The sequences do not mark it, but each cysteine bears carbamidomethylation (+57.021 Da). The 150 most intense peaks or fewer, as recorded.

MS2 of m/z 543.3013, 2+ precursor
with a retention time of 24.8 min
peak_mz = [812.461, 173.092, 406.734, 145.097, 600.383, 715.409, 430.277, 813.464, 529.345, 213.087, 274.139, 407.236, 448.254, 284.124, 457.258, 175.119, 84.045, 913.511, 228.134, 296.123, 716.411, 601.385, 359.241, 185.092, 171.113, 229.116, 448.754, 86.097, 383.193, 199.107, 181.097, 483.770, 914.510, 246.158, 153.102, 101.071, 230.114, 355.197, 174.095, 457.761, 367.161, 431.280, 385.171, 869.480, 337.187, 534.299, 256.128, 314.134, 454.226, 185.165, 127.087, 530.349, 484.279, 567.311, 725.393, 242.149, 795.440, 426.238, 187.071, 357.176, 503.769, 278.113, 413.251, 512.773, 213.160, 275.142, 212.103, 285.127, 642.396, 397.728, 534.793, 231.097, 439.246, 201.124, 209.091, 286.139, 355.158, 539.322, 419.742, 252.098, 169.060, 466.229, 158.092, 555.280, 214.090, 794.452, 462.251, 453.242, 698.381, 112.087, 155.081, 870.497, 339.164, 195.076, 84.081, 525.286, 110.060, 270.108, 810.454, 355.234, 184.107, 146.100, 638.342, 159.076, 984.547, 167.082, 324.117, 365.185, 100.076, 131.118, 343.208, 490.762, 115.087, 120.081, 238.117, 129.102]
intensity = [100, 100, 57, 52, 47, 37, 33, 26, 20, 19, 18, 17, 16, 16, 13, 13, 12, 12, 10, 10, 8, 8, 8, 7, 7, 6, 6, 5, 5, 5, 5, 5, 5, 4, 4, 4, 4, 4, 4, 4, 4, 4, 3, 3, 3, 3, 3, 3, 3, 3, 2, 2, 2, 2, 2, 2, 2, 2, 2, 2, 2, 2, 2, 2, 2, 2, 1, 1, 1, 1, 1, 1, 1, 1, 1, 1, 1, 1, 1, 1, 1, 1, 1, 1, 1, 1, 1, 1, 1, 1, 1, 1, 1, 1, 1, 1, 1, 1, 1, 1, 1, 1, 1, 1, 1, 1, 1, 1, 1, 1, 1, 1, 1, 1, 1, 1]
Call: TATPDAVALAR
Confidence in the match: confident
Theoretical neutral mass: 1084.5877 Da; Precursor error: +0.3 ppm; Intensity explained: 89%; Backbone bonds with an ion: 10 of 10; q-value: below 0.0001; Protein: beta-glucosidase (CCNA_03149, A0A0H3CBJ4); Position in protein: 430-440; Organism: Caulobacter vibrioides; Order not fixed by the main ion series: none
Fragment assignments: y1 = 175.12 | y2 = 246.16 | y3 = 359.24 | y4 = 430.28 | y5 = 529.35 | y6 = 600.38 | y7 = 715.41 | y8 = 812.46 | y8²⁺ = 406.73 | y9 = 913.51 | y9²⁺ = 457.26 | y10 = 984.55 | b2 = 173.09 | b3 = 274.14 | y1-NH3 = 158.09 | y4-NH3 = 413.25 | y7-NH3 = 698.38 | y8-H2O = 794.45 | y8-NH3 = 795.44 | y8-H2O²⁺ = 397.73 | y9-H2O²⁺ = 448.25 | y10-H2O²⁺ = 483.77 | b2-H2O = 155.08 | b3-H2O = 256.13 | a2 = 145.10 | precursor-H2O²⁺ = 534.30 | precursor-NH3²⁺ = 534.79 | internal DA-CO = 159.08 | internal AV = 171.11 | internal TP-H2O = 181.10 | internal PD-CO = 185.09 | internal DA = 187.07 | internal TP = 199.11 | internal PD = 213.09 | internal AVA = 242.15 | internal PDA = 284.12 | internal DAV = 286.14 | internal TPD-H2O = 296.12 | internal TPD = 314.13 | internal AVAL = 355.23 | internal DAVA = 357.18 | internal PDAV = 383.19 | internal ATPD = 385.17 | internal PDAVA = 454.23 | internal PDAVAL = 567.31 | L/I immonium = 86.10 | R-NH3 immonium = 112.09 | a2 13C = 146.10 | b2 13C = 174.10 | internal PD 13C = 214.09 | b3 13C = 275.14 | internal PDA 13C = 285.13 | y8²⁺ 13C = 407.24 | y4 13C = 431.28 | y9-H2O²⁺ 13C = 448.75 | y9²⁺ 13C = 457.76 | y5 13C = 530.35 | y6 13C = 601.39 | y7 13C = 716.41 | y8 13C = 813.46 | y9 13C = 914.51

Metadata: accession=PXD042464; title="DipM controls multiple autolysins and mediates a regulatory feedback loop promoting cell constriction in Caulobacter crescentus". Source organism: Caulobacter vibrioides. Sample details: strain: NA1000 derivative; material: cells; extract: anti-FLAG co-immunoprecipitation after formaldehyde crosslinking. The enzyme used for digestion was trypsin. Setup: Q Exactive Plus, HCD.